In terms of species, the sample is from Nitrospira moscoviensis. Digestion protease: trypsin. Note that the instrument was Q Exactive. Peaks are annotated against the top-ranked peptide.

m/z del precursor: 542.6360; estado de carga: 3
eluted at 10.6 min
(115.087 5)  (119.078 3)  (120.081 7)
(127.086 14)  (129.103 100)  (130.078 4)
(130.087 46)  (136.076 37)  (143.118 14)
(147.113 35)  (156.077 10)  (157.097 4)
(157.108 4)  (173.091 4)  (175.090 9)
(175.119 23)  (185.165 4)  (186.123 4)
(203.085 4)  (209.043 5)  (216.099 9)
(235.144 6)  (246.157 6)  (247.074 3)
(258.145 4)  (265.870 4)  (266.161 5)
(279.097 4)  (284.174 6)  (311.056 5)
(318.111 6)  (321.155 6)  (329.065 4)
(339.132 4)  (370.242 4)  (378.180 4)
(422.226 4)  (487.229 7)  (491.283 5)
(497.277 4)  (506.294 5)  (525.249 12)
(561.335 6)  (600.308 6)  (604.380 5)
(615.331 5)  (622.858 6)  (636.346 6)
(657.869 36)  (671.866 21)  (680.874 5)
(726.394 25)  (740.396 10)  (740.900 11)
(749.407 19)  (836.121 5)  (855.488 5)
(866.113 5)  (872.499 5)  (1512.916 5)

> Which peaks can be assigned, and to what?
ion	m/z
y1 +K	147.113
y2 +H	284.174
y5 +PYA	615.331
b2 +SQ	216.099
b4 +DR	487.229
b5 +I	600.308
b9(2+)	506.294
b11(2+) +PY	636.346
b12(2+) +A	671.866
b13(2+) +H	740.396
y1-18	129.103
y1-17	130.087
y2-18	266.161
b9-18(2+)	497.277
imm(Y)	136.076
b13(2+)+i	740.900

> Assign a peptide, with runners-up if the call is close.
SQDRILAARPYAHK
Confidence: near certain, 99%

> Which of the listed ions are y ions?
y1, y2 and y5.

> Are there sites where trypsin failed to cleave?
1 missed: after R4.